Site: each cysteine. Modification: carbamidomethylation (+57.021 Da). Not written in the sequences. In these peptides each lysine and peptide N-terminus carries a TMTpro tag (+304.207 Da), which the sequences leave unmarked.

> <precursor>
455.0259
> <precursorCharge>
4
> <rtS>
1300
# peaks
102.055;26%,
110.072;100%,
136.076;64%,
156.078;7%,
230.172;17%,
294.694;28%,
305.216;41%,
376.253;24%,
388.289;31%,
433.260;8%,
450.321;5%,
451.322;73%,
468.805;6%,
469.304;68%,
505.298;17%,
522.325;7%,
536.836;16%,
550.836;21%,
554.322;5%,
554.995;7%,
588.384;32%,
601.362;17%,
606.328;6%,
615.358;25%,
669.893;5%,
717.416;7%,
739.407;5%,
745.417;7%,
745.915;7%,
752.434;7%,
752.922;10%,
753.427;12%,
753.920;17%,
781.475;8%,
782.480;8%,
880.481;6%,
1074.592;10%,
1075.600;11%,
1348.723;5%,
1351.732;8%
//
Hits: {"AEKYEHK": "secure, 99%"}
Modifications: only the fixed ones
Molecular formula: C64[13C]21H136N14[15N]6O22
Monoisotopic mass: 1816.0665 Da
Explained intensity: 67%
Bonds covered: 6 of 6
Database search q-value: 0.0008
Organism: Mus musculus
Order not shown by the fragments: none
Marked peaks: 102.055 [imm(E)]; 110.072 [imm(H)]; 136.076 [imm(Y)]; 294.694 [y2++]; 305.216 [intact tag]; 376.253 [b1]; 451.322 [y1]; 469.304 [b3++]; 505.298 [b2]; 550.836 [b4++]; 588.384 [y2]; 615.358 [b5++]; 880.481 [y4]

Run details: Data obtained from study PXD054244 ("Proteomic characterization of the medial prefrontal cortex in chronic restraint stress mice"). The biological source of the sample is Mus musculus. The sample: material: medial prefrontal cortex. enzyme=trypsin. These spectra were measured on Orbitrap Fusion Lumos.